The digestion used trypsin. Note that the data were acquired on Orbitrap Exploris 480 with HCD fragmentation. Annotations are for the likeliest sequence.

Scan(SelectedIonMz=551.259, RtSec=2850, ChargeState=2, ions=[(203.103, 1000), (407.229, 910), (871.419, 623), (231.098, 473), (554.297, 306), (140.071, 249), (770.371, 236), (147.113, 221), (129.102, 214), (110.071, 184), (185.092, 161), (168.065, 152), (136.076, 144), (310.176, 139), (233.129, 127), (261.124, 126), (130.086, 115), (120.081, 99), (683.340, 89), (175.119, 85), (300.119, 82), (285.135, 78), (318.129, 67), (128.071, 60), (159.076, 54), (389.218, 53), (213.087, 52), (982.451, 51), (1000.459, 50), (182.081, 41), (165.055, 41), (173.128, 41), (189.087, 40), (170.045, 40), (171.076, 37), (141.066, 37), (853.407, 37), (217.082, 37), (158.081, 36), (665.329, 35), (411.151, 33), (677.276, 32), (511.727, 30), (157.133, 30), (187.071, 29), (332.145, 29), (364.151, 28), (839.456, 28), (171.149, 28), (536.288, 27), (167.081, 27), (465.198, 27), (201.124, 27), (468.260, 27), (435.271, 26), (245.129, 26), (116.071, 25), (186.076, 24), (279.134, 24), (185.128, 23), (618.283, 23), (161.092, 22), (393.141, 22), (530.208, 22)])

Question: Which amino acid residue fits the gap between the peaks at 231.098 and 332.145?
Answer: It works out to 101.047, which fits threonine (T) (residue mass 101.048).

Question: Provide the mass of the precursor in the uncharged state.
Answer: The calculation (m/z − 1.00728) × 2 returns 1100.503 Da.

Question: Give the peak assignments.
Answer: {"147.113": "y1 +K", "310.176": "y2 +Y", "407.229": "y3 +P", "554.297": "y4 +F", "683.340": "y5 +E", "770.371": "y6 +S", "871.419": "y7 +T", "1000.459": "y8 +E", "231.098": "b2 +TE", "332.145": "b3 +T", "129.102": "y1-H2O", "130.086": "y1-NH3", "389.218": "y3-H2O", "536.288": "y4-H2O", "665.329": "y5-H2O", "853.407": "y7-H2O", "982.451": "y8-H2O", "213.087": "b2-H2O", "530.208": "b5-H2O", "677.276": "b6-H2O", "203.103": "a2", "161.092": "internal TS-CO", "171.076": "internal TS-H2O", "189.087": "internal TS", "217.082": "internal SE", "233.129": "internal PY-CO", "245.129": "internal FP", "261.124": "internal PY", "300.119": "internal ETS-H2O", "318.129": "internal ETS", "364.151": "internal SEF", "465.198": "internal TSEF", "120.081": "immonium F", "136.076": "immonium Y"}

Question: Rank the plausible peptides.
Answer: TETSEFPYK
Probability correct: 0.99

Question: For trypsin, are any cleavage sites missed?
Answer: There are none.

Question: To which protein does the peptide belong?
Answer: Reductive dehalogenase (GQ588_12210, A0A857DLM6), residues 47 to 55; the same sequence is also encoded elsewhere (other genes: 1).

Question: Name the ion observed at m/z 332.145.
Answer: mz=332.145; ion=b3; description=the first 3 residues (TET), charge 1+